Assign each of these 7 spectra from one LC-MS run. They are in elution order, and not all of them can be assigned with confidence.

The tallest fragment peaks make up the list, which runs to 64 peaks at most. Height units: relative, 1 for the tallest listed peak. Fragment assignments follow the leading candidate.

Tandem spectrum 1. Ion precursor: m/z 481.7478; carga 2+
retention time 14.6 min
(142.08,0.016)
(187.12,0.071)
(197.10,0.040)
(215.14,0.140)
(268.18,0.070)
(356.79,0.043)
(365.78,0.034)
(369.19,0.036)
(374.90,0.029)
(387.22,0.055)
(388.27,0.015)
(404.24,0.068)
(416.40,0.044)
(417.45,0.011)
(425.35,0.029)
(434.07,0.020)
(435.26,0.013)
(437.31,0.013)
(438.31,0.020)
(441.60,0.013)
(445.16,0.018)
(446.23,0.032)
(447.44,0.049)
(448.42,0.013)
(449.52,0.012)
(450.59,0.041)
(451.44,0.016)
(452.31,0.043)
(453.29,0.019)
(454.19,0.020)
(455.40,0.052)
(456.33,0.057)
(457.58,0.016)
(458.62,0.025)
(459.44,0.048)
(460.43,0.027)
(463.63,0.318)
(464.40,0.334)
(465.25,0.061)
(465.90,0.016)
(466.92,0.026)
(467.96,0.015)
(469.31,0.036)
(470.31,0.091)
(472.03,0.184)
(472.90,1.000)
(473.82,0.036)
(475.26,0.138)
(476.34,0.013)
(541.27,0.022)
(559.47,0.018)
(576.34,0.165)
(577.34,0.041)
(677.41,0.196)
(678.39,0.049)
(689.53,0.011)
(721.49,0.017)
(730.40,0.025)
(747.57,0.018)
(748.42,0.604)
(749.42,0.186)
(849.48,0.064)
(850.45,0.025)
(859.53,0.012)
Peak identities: [(404.24, "y3 +NDR"), (475.26, "y4 +A"), (576.34, "y5 +T"), (677.41, "y6 +T"), (748.42, "y7 +A"), (374.90, "y7++"), (849.48, "y8 +T"), (425.35, "y8++"), (215.14, "b2 +IT"), (730.40, "y7-H2O"), (197.10, "b2-H2O"), (268.18, "b3-H2O"), (369.19, "b4-H2O"), (470.31, "b5-H2O"), (541.27, "b6-H2O"), (187.12, "a2"), (472.90, "parent-H2O++"), (476.34, "y4 13C"), (577.34, "y5 13C"), (678.39, "y6 13C"), (749.42, "y7 13C"), (850.45, "y8 13C")]
Candidate peptides:
1. ITATTANDR (confidence 99%)
Modified residues: none
Chemical formula: C38H67N13O16
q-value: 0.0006
Stretches of unproven order: N7-R9

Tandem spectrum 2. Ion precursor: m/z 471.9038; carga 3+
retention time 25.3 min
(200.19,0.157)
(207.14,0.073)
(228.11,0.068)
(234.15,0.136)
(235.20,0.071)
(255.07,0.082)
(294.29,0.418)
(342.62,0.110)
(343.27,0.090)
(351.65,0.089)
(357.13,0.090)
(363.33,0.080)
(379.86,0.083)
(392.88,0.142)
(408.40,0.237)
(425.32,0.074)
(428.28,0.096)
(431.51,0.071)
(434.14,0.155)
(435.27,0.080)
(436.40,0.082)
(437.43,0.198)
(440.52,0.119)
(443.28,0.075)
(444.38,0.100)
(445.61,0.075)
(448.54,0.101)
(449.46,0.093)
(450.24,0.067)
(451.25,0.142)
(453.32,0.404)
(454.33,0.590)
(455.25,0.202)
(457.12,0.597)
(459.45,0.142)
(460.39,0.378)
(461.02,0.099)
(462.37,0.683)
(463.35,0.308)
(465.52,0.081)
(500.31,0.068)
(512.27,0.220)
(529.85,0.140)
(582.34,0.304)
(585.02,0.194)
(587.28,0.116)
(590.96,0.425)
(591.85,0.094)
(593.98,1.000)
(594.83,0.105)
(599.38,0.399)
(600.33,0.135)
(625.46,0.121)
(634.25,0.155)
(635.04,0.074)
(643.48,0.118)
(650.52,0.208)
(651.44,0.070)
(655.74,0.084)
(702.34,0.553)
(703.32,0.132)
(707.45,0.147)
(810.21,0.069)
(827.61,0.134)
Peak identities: [(234.15, "y2 +SK"), (363.33, "y3 +E"), (500.31, "y4 +H"), (587.28, "y5 +S"), (294.29, "y5++"), (702.34, "y6 +D"), (351.65, "y6++"), (408.40, "y7++ +I"), (529.85, "y9++ +NE"), (593.98, "y10++ +K"), (650.52, "y11++ +I"), (434.14, "y11+++"), (228.11, "b2 +NI"), (599.38, "b5 +KNE"), (827.61, "b7 +ID"), (590.96, "b10++ +SHE"), (634.25, "b11++ +S"), (625.46, "b11-H2O++"), (200.19, "a2"), (600.33, "b5 13C"), (703.32, "y6 13C")]
Candidate peptides:
1. NIKNEIDSHESK (confidence 99%)
Modified residues: none
Chemical formula: C58H96N18O23
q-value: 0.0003
Protein match: Chromosome partition protein Smc (smc, A0AB74R098)
Species: Clostridioides difficile
Stretches of unproven order: N4-E5

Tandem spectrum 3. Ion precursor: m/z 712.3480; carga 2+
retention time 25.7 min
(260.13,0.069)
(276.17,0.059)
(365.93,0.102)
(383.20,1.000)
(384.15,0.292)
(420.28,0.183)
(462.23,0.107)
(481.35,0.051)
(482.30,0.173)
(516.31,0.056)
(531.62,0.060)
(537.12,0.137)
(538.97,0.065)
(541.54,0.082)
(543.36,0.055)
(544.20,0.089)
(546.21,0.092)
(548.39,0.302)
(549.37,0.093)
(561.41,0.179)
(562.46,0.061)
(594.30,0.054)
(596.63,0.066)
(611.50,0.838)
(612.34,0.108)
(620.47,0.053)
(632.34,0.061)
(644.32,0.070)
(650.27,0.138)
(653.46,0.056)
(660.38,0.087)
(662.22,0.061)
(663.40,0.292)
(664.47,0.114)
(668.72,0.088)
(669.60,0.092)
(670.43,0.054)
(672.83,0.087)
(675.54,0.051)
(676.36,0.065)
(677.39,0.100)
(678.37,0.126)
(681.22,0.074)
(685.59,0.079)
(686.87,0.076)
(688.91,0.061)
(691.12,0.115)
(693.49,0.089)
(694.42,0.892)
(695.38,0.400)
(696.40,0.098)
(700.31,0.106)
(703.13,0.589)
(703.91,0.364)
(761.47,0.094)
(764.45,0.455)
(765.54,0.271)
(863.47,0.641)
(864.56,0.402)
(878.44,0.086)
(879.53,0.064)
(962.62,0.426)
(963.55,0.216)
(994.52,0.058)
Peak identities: [(276.17, "y2 +TR"), (420.28, "y4 +GS"), (548.39, "y5 +K"), (663.40, "y6 +D"), (764.45, "y7 +T"), (863.47, "y8 +V"), (962.62, "y9 +V"), (611.50, "y11++ +MQ"), (462.23, "b4"), (561.41, "b5 +V"), (660.38, "b6 +V"), (761.47, "b7 +T"), (543.36, "b5-H2O"), (544.20, "b5-NH3"), (632.34, "a6"), (703.13, "parent-H2O++"), (549.37, "y5 13C"), (562.46, "b5 13C"), (664.47, "y6 13C"), (765.54, "y7 13C"), (864.56, "y8 13C"), (963.55, "y9 13C")]
Candidate peptides:
1. SDMQVVTDKGSTR (confidence 99%)
Modified residues: none
Chemical formula: C56H98N18O23S
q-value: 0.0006
Stretches of unproven order: S1-D2, M3-Q4, G10-S11, T12-R13

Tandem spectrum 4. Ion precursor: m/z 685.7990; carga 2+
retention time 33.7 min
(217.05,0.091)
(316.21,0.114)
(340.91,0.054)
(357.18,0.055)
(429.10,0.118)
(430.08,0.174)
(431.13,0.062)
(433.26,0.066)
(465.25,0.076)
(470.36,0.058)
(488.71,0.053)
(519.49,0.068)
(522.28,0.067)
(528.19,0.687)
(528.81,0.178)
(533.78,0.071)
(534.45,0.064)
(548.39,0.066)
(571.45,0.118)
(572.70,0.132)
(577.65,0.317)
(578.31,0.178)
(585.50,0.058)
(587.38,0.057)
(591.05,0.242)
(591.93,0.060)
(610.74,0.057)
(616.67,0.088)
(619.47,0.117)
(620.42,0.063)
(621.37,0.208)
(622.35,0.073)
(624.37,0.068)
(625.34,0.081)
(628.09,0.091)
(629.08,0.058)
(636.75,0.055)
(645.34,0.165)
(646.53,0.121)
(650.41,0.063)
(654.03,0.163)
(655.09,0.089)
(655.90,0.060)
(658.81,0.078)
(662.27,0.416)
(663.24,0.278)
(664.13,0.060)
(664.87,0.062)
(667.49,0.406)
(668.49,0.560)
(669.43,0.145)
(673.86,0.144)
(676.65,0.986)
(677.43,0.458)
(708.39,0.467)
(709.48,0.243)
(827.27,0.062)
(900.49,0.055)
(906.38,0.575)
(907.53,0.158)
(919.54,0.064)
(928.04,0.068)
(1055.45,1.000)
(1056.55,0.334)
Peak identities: [(625.34, "y5"), (1055.45, "y9"), (577.65, "y10++ +V"), (217.05, "b2 +SE"), (316.21, "b3 +V"), (528.19, "b5 +PD"), (676.65, "parent-H2O++"), (1056.55, "y9 13C")]
Candidate peptides:
1. SEVPDSMYNNSK (confidence 80%)
2. something unlisted (confidence 20%)

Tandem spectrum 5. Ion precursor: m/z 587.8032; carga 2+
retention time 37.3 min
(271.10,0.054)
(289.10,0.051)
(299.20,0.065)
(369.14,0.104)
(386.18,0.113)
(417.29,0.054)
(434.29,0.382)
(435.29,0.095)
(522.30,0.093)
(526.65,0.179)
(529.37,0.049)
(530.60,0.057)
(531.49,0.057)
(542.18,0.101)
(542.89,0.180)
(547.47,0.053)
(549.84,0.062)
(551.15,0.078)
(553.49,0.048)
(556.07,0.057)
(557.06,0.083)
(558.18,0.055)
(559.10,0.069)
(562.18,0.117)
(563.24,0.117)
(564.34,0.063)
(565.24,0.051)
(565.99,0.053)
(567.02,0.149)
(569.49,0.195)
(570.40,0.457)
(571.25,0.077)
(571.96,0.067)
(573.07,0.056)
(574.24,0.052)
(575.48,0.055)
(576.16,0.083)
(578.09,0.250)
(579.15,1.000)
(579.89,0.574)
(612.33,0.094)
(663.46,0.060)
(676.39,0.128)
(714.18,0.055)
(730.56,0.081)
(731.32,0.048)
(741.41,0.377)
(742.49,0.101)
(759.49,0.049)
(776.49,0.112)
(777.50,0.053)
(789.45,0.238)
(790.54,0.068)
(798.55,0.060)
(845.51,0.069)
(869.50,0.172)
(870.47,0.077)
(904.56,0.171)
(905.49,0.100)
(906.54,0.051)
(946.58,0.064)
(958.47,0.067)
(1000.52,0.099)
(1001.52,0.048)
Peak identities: [(434.29, "y4"), (563.24, "y5 +E"), (676.39, "y6 +I"), (789.45, "y7 +L"), (904.56, "y8 +D"), (271.10, "b2 +NR"), (386.18, "b3 +D"), (612.33, "b5 +LI"), (741.41, "b6 +E"), (798.55, "b7 +G"), (869.50, "b8 +A"), (1000.52, "b9 +M"), (289.10, "y2-NH3"), (417.29, "y4-NH3"), (369.14, "b3-NH3"), (579.15, "parent-H2O++"), (435.29, "y4 13C"), (742.49, "b6 13C"), (790.54, "y7 13C"), (870.47, "b8 13C"), (905.49, "y8 13C"), (1001.52, "b9 13C")]
Candidate peptides:
1. NRDLIEGAMR (confidence 99%)
Modified residues: none
Chemical formula: C47H83N17O16S
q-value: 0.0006
Stretches of unproven order: N1-R2

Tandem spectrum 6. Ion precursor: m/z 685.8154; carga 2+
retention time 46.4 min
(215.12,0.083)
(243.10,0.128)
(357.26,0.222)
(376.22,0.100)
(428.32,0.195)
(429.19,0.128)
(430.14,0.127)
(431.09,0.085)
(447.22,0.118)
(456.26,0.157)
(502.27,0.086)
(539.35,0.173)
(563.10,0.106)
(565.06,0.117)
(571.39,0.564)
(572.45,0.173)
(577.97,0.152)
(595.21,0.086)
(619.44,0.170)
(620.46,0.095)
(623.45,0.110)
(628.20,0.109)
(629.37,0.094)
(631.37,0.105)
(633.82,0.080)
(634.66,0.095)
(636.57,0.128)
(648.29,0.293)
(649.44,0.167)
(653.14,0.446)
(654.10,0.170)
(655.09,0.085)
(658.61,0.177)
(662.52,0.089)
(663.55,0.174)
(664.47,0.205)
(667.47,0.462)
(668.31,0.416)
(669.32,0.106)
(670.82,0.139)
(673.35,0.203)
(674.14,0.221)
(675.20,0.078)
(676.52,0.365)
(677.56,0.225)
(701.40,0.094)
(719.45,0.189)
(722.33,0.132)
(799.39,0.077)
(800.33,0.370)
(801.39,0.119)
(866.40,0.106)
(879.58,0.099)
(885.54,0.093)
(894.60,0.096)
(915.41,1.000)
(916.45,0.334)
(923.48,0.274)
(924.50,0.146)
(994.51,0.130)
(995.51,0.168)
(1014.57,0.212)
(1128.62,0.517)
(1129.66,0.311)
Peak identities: [(376.22, "y3 +NDK"), (539.35, "y4 +Y"), (800.33, "y6 +FN"), (915.41, "y7 +D"), (1014.57, "y8 +V"), (1128.62, "y9 +N"), (565.06, "y9++"), (243.10, "b2 +LE"), (357.26, "b3 +N"), (456.26, "b4 +V"), (571.39, "b5 +D"), (995.51, "b8 +FNY"), (701.40, "b6-NH3"), (215.12, "a2"), (428.32, "a4"), (676.52, "parent-H2O++"), (572.45, "b5 13C"), (801.39, "y6 13C"), (916.45, "y7 13C"), (1129.66, "y9 13C")]
Candidate peptides:
1. LENVDFNYNDK (confidence 99%)
Modified residues: none
Chemical formula: C60H87N15O22
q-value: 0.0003
Stretches of unproven order: L1-E2, F6-N7, N9-K11

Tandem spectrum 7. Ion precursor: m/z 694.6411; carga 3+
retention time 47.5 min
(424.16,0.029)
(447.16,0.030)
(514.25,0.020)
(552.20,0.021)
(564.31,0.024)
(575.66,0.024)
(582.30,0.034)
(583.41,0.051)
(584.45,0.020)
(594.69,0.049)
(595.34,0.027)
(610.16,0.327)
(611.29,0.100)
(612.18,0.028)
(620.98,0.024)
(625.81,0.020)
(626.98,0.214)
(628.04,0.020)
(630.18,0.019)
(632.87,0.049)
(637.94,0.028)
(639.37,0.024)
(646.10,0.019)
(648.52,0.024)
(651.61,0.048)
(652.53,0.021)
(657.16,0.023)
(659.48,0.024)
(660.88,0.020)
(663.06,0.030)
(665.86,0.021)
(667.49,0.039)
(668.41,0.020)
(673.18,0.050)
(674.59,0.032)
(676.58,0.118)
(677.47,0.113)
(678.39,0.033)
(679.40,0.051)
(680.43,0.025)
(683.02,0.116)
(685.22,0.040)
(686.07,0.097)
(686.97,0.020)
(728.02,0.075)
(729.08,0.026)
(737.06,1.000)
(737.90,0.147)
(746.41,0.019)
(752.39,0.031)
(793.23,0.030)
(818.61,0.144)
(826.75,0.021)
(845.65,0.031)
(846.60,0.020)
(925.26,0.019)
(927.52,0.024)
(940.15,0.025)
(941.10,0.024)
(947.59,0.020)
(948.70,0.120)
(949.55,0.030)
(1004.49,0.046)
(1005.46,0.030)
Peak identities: [(583.41, "y5"), (947.59, "y8 +NSY"), (1004.49, "y9 +G"), (737.06, "y14++"), (818.61, "y15++ +Y"), (948.70, "y17++ +PY"), (447.16, "b4"), (610.16, "b5 +Y"), (584.45, "y5 13C"), (611.29, "b5 13C"), (1005.46, "y9 13C")]
Candidate peptides:
1. GEPYYPGTNVGNSYGYSEK (confidence 99%)
Modified residues: none
Chemical formula: C93H128N22O33
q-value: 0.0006
Stretches of unproven order: G1-E2, P3-Y4, P6-V10, N12-Y14, G15-K19

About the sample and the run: The sample was sourced from Clostridioides difficile 050-P50-2011. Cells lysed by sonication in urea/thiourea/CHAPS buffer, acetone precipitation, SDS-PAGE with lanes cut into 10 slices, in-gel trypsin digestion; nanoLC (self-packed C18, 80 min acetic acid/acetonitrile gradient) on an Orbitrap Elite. Conditions of this sample: material: cells (cytoplasmic proteome); genotype: wild type; treatment: low iron; dose: 0.2 µM iron; time: exponential growth phase; medium: Clostridium difficile minimal medium (CDMM). Peptides were generated by digestion with trypsin. Which instrument and fragmentation? LTQ Orbitrap Elite and CID. Expect fragment mass errors of up to 0.5 m/z.